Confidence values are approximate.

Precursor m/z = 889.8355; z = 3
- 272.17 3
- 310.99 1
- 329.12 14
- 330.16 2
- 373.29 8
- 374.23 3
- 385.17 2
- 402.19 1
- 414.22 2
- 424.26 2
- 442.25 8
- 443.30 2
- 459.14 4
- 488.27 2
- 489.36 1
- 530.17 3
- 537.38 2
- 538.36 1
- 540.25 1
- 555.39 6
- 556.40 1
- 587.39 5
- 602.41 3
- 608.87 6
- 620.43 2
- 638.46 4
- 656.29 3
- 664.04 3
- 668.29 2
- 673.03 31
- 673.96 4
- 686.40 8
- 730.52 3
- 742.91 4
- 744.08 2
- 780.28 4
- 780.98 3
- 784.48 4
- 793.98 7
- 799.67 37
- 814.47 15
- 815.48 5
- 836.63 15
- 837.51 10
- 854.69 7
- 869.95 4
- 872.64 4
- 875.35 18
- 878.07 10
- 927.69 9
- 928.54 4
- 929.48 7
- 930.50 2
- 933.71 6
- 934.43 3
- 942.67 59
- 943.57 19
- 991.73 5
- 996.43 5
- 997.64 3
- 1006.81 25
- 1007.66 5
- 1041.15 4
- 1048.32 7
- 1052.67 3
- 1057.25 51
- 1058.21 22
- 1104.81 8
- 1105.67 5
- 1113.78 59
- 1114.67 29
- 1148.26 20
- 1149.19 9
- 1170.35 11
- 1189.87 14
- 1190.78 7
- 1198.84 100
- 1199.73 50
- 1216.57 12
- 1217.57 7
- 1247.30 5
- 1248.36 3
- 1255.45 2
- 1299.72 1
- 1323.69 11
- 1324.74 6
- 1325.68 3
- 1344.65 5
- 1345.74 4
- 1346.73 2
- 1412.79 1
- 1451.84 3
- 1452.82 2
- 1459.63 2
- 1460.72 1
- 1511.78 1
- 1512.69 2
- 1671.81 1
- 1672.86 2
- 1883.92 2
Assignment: (+57.02)-TIGILTKPDLVDKGTEDKVVDVVR, probability 0.75
Neutral mass: 2666.485 Da
Peaks accounted for:
272.17,b(2)
329.12,b(3)
373.29,y(3)
374.23,y(3) iso1
414.22,a(4)
442.25,b(4)
443.30,b(4) iso1
488.27,y(4)
587.39,y(5)
608.87,y(11)^2+
656.29,b(6)
668.29,y(6)-H2O
673.03,y(12)^2+
686.40,y(6)
730.52,y(13)^2+
784.48,b(7)
799.67,y(22)^3+
814.47,y(7)
815.48,y(7) iso1
836.63,y(15)^2+
869.95,b(16)^2+
927.69,b(17)^2+
929.48,y(8)
930.50,y(8) iso1
942.67,y(17)^2+
991.73,b(18)^2+
996.43,b(9)
1006.81,y(18)^2+
1041.15,b(19)^2+
1057.25,y(19)^2+
1104.81,y(20)-H2O^2+
1113.78,y(20)^2+
1148.26,b(21)^2+
1170.35,y(21)^2+
1189.87,y(22)-H2O^2+
1198.84,y(22)^2+
1216.57,y(11)
1217.57,y(11) iso1
1247.30,b(23)^2+
1323.69,b(12)
1324.74,b(12) iso1
1344.65,y(12)
1345.74,y(12) iso1
1451.84,b(13)
1452.82,b(13) iso1
1459.63,y(13)
1460.72,y(13) iso1
1671.81,y(15)
1672.86,y(15) iso1
1883.92,y(17)

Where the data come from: The sample was obtained from Homo sapiens. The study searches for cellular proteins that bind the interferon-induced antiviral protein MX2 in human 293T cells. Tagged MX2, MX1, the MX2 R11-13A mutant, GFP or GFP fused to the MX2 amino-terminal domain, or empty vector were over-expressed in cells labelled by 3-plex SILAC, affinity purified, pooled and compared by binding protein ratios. Sample details: strain: 293T; material: cell lysate; extract: streptavidin affinity purification. The sample was digested using trypsin. The spectra were recorded on LTQ Orbitrap Velos. Low-resolution MS/MS; allow 0.5 m/z on fragment masses.